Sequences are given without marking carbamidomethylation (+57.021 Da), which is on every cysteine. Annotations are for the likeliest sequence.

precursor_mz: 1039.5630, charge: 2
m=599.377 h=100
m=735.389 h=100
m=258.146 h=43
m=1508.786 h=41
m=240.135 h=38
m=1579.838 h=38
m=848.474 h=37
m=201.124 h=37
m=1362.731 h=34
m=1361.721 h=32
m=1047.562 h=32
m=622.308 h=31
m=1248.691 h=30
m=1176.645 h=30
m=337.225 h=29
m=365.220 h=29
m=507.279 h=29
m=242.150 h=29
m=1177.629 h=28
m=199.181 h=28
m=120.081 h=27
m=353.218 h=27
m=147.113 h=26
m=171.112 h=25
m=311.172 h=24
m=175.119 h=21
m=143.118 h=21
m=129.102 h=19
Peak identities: 735.39 y7+; 258.15 b3+; 1508.79 y14+; 240.14 b3-H2O+; 1579.84 y15+; 848.47 y8+; 201.12 internal LS; 1362.73 y13+ isotope; 1361.72 y13+; 622.31 y6+; 1176.65 y11+; 507.28 y5+; 242.15 internal LQ; 120.08 imm. F; 353.22 b4-H2O+; 147.11 y1+; 171.11 b2+; 143.12 a2+; 129.10 y1-H2O+
Peptide candidates:
1. GLSLQAFNANTLILDTTTGK (confidence 0.99)
Chemical formula: C91H152N24O31 | Monoisotopic mass: 2077.1055 Da | Mass error: +2.8 ppm | Bonds covered: 11 of 19 | Protein match: Alpha-galactosidase (LOC101245945, A0A3Q7GGD9) | Protein positions: 140-159 | Precursor neutral mass: 2077.111 Da | Residues whose order the peaks leave open: G1-L2, L4-Q5, N8-A9, N10-L12, T16-G19

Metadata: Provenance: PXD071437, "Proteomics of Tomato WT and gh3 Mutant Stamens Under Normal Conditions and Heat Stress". Organism: Solanum lycopersicum. Protease for the digest: trypsin. Note that the instrument was Q Exactive.